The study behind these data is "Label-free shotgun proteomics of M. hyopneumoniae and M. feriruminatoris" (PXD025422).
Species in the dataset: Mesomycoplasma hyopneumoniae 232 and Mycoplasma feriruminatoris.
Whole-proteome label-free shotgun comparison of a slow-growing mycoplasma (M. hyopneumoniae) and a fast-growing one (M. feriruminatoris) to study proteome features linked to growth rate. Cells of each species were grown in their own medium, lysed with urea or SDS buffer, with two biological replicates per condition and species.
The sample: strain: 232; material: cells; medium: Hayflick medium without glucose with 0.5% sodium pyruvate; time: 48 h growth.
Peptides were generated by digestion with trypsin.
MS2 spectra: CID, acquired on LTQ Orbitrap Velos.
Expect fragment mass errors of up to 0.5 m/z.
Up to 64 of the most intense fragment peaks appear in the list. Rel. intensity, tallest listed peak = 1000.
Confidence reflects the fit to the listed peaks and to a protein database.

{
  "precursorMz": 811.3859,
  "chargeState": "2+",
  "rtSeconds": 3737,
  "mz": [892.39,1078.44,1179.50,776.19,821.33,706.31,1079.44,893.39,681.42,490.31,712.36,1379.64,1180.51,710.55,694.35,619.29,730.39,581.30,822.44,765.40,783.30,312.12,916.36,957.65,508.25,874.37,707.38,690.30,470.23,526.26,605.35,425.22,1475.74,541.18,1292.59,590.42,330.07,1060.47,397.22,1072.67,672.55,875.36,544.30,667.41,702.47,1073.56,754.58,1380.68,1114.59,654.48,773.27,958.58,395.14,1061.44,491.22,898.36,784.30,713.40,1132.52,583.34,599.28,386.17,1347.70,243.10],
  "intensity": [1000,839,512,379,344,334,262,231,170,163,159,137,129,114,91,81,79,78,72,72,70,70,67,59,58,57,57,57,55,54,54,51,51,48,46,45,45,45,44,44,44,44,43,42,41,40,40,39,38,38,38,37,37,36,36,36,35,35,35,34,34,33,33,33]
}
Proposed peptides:
1. LESLTWADSESQQK | 99%
Modifications: none | Calculated mass: 1620.7631 Da | Error: -3.6 ppm | Matched intensity: 78% | Backbone bonds with an ion: 11 of 13 | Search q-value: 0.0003 | Species: Mesomycoplasma hyopneumoniae | Order not fixed by the main ion series: L1-E2, S11-Q12
Assignments:
* 490.31 = y(4)
* 619.29 = y(5)
* 706.31 = y(6)
* 821.33 = y(7)
* 892.39 = y(8)
* 1078.44 = y(9)
* 1179.50 = y(10)
* 590.42 = y(10)++
* 1292.59 = y(11)
* 1379.64 = y(12)
* 690.30 = y(12)++
* 243.10 = b(2)
* 330.07 = b(3)
* 544.30 = b(5)
* 730.39 = b(6)
* 916.36 = b(8)
* 1132.52 = b(10)
* 1347.70 = b(12)
* 1475.74 = b(13)
* 386.17 = y(3)-NH3
* 874.37 = y(8)-H2O
* 1060.47 = y(9)-H2O
* 681.42 = y(12)-H2O++
* 312.12 = b(3)-H2O
* 425.22 = b(4)-H2O
* 526.26 = b(5)-H2O
* 712.36 = b(6)-H2O
* 783.30 = b(7)-H2O
* 898.36 = b(8)-H2O
* 1114.59 = b(10)-H2O
* 702.47 = a(6)
* 491.22 = y(4) M+1
* 707.38 = y(6) M+1
* 713.40 = b(6)-H2O M+1
* 784.30 = b(7)-H2O M+1
* 822.44 = y(7) M+1
* 893.39 = y(8) M+1
* 1079.44 = y(9) M+1
* 1180.51 = y(10) M+1
* 1380.68 = y(12) M+1